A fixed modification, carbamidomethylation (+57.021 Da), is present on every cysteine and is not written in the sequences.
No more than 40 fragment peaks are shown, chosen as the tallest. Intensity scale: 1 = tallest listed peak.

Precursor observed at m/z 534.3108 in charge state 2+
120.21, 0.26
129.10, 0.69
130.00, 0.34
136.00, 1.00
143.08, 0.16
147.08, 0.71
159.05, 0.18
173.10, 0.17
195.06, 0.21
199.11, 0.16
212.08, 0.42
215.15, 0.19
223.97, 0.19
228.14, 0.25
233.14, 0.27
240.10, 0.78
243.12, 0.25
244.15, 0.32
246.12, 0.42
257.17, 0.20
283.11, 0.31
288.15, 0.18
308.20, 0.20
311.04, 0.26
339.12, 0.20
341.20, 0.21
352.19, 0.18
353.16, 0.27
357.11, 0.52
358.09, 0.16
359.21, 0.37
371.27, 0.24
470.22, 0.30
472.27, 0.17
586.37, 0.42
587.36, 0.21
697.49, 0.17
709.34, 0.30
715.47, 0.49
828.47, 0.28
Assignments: b2 = 240.10 | y1 = 147.08 | y1-H2O = 129.10 | y6 = 715.47 | a2 = 212.08 | y5 = 586.37 | y2 = 246.12 | y3 = 359.21 | b6 = 709.34 | y7 = 828.47 | b3 = 353.16 | y2-H2O = 228.14 | y3-H2O = 341.20 | y5 isotope = 587.36 | y4 = 472.27
Best hit: [Ammonia-loss]-QQLENLLVK
Conf.: 99%
Also possible: none
Modified residues: ammonia loss on the N-terminus
Chemical formula: C48H82N12O15
Calculated monoisotopic mass: 1066.6023 Da
Precursor mass error: +4.5 ppm
Cleavages seen: 7 of 8
Order not shown by the fragments: Q1-Q2

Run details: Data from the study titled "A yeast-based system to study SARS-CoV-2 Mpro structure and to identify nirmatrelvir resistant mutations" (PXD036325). Organisms in this study: Saccharomyces cerevisiae and Caenorhabditis elegans. Experimental condition: strain: BY4741 pdr5 deletion; material: whole-cell lysate; medium: SC-Ura with 2% galactose; time: 6 h galactose induction. Spectra from Orbitrap Fusion Lumos. The fragment scans are low resolution (about ±0.5 m/z).